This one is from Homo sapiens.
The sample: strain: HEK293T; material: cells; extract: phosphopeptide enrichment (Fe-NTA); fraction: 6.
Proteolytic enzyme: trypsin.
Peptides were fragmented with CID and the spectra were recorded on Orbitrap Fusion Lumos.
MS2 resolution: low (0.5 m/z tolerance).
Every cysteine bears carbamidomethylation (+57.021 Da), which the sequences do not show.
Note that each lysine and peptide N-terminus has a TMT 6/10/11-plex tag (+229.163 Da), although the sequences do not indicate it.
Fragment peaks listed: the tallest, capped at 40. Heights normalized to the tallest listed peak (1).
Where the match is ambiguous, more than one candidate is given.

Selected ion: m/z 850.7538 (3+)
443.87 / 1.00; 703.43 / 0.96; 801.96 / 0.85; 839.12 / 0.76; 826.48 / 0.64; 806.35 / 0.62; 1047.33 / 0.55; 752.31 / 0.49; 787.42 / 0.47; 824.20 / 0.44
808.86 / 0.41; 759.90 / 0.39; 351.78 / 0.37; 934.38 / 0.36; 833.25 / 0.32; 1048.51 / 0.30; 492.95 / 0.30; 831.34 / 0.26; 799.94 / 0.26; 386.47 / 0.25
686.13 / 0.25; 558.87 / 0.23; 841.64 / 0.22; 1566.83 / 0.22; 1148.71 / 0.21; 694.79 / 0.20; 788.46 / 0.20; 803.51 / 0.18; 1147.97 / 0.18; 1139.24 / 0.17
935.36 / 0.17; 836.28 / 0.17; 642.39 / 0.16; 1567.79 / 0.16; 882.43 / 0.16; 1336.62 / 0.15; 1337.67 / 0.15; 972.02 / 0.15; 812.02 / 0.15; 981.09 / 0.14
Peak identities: y6 686.13 | y7 787.42 | y8 934.38 | y9 1047.33 | y12 1336.62 | y14 1566.83 | y15(2+) 841.64 | b2(2+) 351.78 | b4(2+) 492.95 | b8(2+) 694.79 | b9(2+) 752.31 | b10(2+) 808.86 | b11(2+) 882.43 | b3-H3PO4(2+) 386.47 | b4-H3PO4(2+) 443.87 | b6-H3PO4(2+) 558.87 | b9-H3PO4(2+) 703.43 | b10-H3PO4(2+) 759.90 | b10-H2O(2+) 799.94 | b11-H3PO4(2+) 833.25 | b13-H2O(2+) 981.09 | y7 13C 788.46 | y8 13C 935.36 | y9 13C 1048.51 | y12 13C 1337.67 | y14 13C 1567.79
Candidates, best first:
1. KDS(+79.97)DTESSDLFTNLNLGR | confident, 98%
Elemental formula: C99[13C]8H175N26[15N]2O41P; Calculated monoisotopic mass: 2549.2416 Da; Bonds covered: 9 of 17; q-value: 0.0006; From protein: Zinc finger protein 330 (ZNF330, Q9Y3S2); Protein's organism: Homo sapiens; Observed mass: 2549.240 Da; Residues whose order the peaks leave open: K1-D2, T5-E6, N13-R18